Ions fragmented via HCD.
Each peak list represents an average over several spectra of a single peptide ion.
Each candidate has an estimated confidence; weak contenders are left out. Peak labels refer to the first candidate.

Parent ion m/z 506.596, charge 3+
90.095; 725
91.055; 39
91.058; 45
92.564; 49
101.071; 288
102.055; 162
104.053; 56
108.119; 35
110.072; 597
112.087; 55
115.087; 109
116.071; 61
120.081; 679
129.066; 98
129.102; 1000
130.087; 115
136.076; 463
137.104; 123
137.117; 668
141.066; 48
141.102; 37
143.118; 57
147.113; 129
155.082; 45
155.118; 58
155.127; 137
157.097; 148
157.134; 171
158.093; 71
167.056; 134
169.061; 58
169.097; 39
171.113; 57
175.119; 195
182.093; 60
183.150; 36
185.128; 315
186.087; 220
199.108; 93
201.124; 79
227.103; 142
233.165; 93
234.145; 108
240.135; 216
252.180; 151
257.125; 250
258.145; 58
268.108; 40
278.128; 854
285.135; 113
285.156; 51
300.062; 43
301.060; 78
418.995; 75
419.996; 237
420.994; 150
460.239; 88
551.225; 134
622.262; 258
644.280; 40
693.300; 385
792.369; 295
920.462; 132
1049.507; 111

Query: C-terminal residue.
Arginine, written R.

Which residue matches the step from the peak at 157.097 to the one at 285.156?
The peaks are 128.059 apart, matching glutamine (Q) with residue mass 128.059.

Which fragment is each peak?
101.07 -> Q immonium; 102.06 -> E immonium; 112.09 -> R-NH3 immonium; 129.10 -> a2; 157.10 -> b2; 158.09 -> y1-NH3; 175.12 -> y1; 257.13 -> internal GQA; 278.13 -> y2; 285.16 -> b3; 551.23 -> y5; 622.26 -> y6; 693.30 -> y7; 792.37 -> y8; 920.46 -> y9; 1049.51 -> y10

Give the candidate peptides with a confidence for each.
VGQALEKVAATGDCR (prob. 99%)

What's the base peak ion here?
The identity of the m/z 129.102 peak is a2: the first 2 residues (VG), charge 1+, minus CO.

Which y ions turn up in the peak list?
y1, y2, y5, y6, y7, y8, y9 and y10.

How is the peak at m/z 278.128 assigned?
The peak at m/z 278.128 is assigned to y2, which represents the last 2 residues (CR), charge 1+.